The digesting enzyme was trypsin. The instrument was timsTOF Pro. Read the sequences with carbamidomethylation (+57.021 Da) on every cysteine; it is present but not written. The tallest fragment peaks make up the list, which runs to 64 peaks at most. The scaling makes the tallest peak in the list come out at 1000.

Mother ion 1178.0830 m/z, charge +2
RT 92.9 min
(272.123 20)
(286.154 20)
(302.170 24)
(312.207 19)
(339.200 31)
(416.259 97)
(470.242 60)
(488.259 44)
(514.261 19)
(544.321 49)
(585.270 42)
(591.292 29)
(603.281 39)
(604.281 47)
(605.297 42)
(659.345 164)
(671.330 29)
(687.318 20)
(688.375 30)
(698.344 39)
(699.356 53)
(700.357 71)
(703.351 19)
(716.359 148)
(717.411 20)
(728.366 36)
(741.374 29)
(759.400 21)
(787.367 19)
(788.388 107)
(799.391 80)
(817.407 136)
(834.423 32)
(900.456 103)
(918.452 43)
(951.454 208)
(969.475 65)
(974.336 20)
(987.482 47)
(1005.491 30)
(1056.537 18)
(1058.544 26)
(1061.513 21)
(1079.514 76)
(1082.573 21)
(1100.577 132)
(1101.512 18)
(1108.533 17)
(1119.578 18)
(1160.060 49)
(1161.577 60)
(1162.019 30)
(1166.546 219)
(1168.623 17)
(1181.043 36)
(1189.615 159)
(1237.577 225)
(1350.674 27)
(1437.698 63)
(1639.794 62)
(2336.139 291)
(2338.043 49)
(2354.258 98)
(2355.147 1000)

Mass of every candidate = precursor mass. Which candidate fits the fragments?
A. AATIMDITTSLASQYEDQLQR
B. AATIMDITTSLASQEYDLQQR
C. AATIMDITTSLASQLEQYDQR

The answer is A. Tally of matched b and y ions: 19 for A, 17 for B and 15 for C.

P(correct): 99%
Explained peaks: y3 (416.259), y4 (544.321), y5 (659.345), y6 (788.388), y7 (951.454), y8 (1079.514), y9 (1166.546), y10 (1237.577), y11 (1350.674), y12 (1437.698), y14 (1639.794), y18++ (1056.537), b5 (488.259), b6 (603.281), b7 (716.359), b8 (817.407), b9 (918.452), b10 (1005.491), b12 (1189.615), y2-NH3 (286.154), y8-H2O (1061.513), b4-H2O (339.200), b5-H2O (470.242), b6-H2O (585.270), b7-H2O (698.344), b8-H2O (799.391), b9-H2O (900.456), b10-H2O (987.482), b11-H2O (1100.577), a7 (688.375), parent (2355.147), int TSL (302.170)